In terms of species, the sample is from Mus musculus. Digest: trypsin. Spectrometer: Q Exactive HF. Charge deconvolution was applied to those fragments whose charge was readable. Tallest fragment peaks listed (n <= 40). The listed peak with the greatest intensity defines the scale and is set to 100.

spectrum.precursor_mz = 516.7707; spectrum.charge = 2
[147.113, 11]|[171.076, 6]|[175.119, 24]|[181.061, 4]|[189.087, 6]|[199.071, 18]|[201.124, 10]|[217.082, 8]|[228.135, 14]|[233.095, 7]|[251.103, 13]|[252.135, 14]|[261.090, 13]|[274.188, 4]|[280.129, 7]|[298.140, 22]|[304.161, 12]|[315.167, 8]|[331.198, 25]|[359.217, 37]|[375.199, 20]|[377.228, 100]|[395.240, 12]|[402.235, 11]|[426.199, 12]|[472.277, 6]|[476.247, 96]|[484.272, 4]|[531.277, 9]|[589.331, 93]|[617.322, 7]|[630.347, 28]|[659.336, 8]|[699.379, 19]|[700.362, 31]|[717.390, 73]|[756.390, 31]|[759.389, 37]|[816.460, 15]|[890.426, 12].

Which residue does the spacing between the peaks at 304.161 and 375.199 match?
The two peaks differ by 71.038; this matches alanine (A), residue mass 71.037.

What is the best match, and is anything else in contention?
ESVQITAER [confident]

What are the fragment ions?
175.119	y1
189.087	a2
199.071	b2-H2O
217.082	b2
228.135	internal VQ
298.140	b3-H2O
304.161	y2
315.167	internal SVQ
375.199	y3
426.199	b4-H2O
476.247	y4
589.331	y5
699.379	y6-H2O
700.362	y6-NH3
717.390	y6
816.460	y7

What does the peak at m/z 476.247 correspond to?
That's y4 at m/z 476.247, in other words the last 4 residues (TAER), charge 1+.

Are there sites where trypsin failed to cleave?
Missed sites: 0.

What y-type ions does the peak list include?
y1, y2, y3, y4, y5, y6 and y7.

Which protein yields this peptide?
ELKS/Rab6-interacting/CAST family member 1 (Erc1, Q99MI1), residues 852 to 860.